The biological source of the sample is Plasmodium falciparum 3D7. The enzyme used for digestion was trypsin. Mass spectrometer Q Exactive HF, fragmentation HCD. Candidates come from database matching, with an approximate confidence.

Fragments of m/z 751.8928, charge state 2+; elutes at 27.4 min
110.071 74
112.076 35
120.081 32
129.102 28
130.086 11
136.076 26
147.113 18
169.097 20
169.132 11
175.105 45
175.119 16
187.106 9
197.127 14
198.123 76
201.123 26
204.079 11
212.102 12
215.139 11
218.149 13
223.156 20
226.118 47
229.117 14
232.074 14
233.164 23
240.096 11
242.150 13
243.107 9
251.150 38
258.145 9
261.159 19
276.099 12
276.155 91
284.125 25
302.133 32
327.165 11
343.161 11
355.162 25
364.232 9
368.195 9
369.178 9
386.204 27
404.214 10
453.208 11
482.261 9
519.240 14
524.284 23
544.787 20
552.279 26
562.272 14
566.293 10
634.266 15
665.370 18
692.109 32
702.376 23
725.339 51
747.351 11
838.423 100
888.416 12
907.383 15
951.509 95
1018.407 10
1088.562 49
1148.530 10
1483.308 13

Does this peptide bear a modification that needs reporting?
Yes. Modification(s): carbamidomethylation on C10.

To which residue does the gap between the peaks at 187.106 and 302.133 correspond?
The step is 115.027; aspartate (D) has residue mass 115.027 and matches it.

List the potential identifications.
VSDIHLLYNC(+57.02)IR
Conf.: confident

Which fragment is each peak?
110.071: imm(H), 136.076: imm(Y), 169.097: b2-H2O, 175.119: y1, 187.106: b2, 284.125: b3-H2O, 302.133: b3, 364.232: internal IHL, 453.208: internal SDIH, 524.284: a5, 544.787: y8++, 552.279: b5, 562.272: y4, 665.370: b6, 725.339: y5, 838.423: y6, 951.509: y7, 1088.562: y8

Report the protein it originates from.
Uncharacterized protein (PF3D7_1014900, Q8IJP6), residues 639 to 650.

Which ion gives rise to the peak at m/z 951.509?
m/z: 951.509 | Ion: y7 | Description: the last 7 residues (LLYNCIR), charge 1+